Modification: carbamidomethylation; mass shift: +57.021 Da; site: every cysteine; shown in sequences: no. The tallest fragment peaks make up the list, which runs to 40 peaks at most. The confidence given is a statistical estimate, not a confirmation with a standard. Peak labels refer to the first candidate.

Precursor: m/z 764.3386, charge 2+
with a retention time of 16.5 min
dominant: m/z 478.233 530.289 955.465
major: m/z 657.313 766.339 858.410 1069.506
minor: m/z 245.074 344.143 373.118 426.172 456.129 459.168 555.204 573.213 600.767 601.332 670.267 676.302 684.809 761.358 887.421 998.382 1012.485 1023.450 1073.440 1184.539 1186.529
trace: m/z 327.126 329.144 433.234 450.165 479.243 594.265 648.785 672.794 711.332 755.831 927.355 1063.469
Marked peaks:
433.234,y5
530.289,y6
601.332,y7
761.358,y8
858.410,y9
955.465,y10
478.233,y10++
1012.485,y11
1069.506,y12
1184.539,y13
245.074,b2
344.143,b3
459.168,b4
573.213,b6
670.267,b7
927.355,b9
998.382,b10
555.204,b6-H2O
755.831,p-NH3++
327.126,DGGP internal
329.144,VDGG internal
Rank 1: DEVDGGPPCAPGGTAK
Certainty: almost certain
Modifications: only the fixed ones
Calculated monoisotopic mass: 1526.6671 Da
Precursor mass error: -2.9 ppm
Intensity explained: 66%
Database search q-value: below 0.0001
Source protein: Cell cycle control protein 50A (TMEM30A, Q9NV96)
Protein's organism: Homo sapiens
Measured neutral mass: 1526.663 Da

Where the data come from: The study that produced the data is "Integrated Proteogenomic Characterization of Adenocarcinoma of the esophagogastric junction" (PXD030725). Source species: Homo sapiens. The sample: material: esophagogastric junction tissue. Peptides were produced with trypsin as the protease. Acquisition was done on autoflex.